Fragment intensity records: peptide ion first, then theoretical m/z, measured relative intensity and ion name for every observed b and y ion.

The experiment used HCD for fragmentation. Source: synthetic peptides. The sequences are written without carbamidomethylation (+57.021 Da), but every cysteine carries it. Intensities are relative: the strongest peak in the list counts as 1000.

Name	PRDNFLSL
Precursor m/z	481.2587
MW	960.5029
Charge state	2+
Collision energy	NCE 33
132.102[360] (y1)
219.134[610] (y2)
242.119[30] (b4²⁺)
254.161[40] (b2)
315.653[60] (b5²⁺)
369.188[30] (b3)
372.195[10] (b6²⁺)
415.711[60] (b7²⁺)
483.231[280] (b4)
630.299[1000] (b5)
743.383[520] (b6)
830.416[150] (b7)

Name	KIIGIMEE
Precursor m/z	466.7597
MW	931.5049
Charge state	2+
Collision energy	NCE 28
148.060[851] (y1)
242.186[85] (b2)
277.103[234] (y2)
355.270[330] (b3)
393.233[106] (b7²⁺)
408.144[372] (y3)
412.292[96] (b4)
525.376[1000] (b5)
578.249[43] (y5)
656.416[691] (b6)
785.459[415] (b7)

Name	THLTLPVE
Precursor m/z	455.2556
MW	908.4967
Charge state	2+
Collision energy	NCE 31
148.060[770] (y1)
239.114[320] (b2)
247.129[100] (y2)
332.195[50] (b6²⁺)
344.182[120] (y3)
352.198[260] (b3)
453.246[320] (b4)
457.266[10] (y4)
566.330[1000] (b5)
663.382[60] (b6)
762.451[40] (b7)

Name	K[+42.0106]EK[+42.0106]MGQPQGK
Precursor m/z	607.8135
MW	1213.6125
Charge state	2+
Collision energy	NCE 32
147.113[120] (y1)
204.134[260] (y2)
300.155[300] (b2)
332.193[40] (y3)
429.246[1000] (y4)
458.239[20] (y8²⁺)
470.261[550] (b3)
557.304[30] (y5)
601.301[130] (b4)
614.326[310] (y6)
658.323[80] (b5)
745.366[410] (y7)
786.381[180] (b6)
915.472[510] (y8)
1044.514[180] (y9)

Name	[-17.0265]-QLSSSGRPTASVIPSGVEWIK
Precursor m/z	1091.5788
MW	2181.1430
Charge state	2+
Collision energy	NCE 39
147.113[580] (y1)
225.123[30] (b2)
260.197[460] (y2)
312.155[150] (b3)
399.187[50] (b4)
446.276[310] (y3)
484.743[20] (b10²⁺)
486.219[50] (b5)
528.259[60] (b11²⁺)
575.319[150] (y4)
674.387[20] (y5)
699.342[410] (b7)
731.409[50] (y6)
796.395[20] (b8)
818.441[40] (y7)
897.442[80] (b9)
915.493[200] (y8)
961.984[30] (b19²⁺)
968.480[90] (b10)
1055.512[360] (b11)
1154.580[790] (b12)
1267.664[1000] (b13)
1451.749[30] (b15)
1508.770[190] (b16)
1607.839[80] (b17)
1736.881[400] (b18)

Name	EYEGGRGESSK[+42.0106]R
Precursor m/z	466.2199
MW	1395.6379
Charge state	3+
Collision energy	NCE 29
175.119[40] (y1)
260.148[20] (y4²⁺)
293.113[30] (b2)
345.224[30] (y2)
431.230[30] (y7²⁺)
432.257[60] (y3)
459.741[110] (y8²⁺)
488.252[1000] (y9²⁺)
519.289[110] (y4)
552.773[690] (y10²⁺)
634.305[40] (y11²⁺)
705.353[50] (y6)

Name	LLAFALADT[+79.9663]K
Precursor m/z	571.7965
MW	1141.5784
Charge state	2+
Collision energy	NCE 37
147.113[420] (y1)
227.175[1000] (b2)
298.213[260] (b3)
443.154[90] (y3)
514.191[270] (y4)
516.318[150] (b5)
627.275[190] (y5)
698.312[300] (y6)
845.380[160] (y7)
916.418[280] (y8)

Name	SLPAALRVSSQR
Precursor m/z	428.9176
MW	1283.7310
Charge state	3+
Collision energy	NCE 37
175.119[230] (y1)
201.123[90] (b2)
303.178[20] (y2)
366.709[20] (y6²⁺)
390.210[40] (y3)
423.251[60] (y7²⁺)
458.770[380] (y8²⁺)
477.242[110] (y4)
494.288[1000] (y9²⁺)
542.815[800] (y10²⁺)
576.310[170] (y5)

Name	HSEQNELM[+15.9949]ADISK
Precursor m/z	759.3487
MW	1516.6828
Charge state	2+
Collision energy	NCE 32
147.113[269] (y1)
225.098[885] (b2)
234.145[1000] (y2)
347.229[461] (y3)
354.141[192] (b3)
363.146[77] (b6²⁺)
419.688[115] (b7²⁺)
462.256[231] (y4)
482.199[192] (b4)
493.206[192] (b8²⁺)
533.293[269] (y5)
596.242[154] (b5)
680.328[115] (y6)
725.285[423] (b6)
793.412[154] (y7)
838.369[423] (b7)
922.455[77] (y8)
985.404[154] (b8)
1036.498[115] (y9)
1056.442[77] (b9)
1164.557[115] (y10)
1171.468[461] (b10)
1284.552[115] (b11)
1293.599[192] (y11)
1371.584[38] (b12)
1380.631[269] (y12)

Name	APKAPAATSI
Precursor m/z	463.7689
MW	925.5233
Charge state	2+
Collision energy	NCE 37
132.102[820] (y1)
169.097[360] (b2)
219.134[1000] (y2)
233.145[50] (b5²⁺)
268.663[80] (b6²⁺)
297.192[310] (b3)
320.182[50] (y3)
368.229[680] (b4)
465.282[160] (b5)
536.319[550] (b6)
559.309[60] (y6)
607.356[450] (b7)
708.404[90] (b8)
795.436[50] (b9)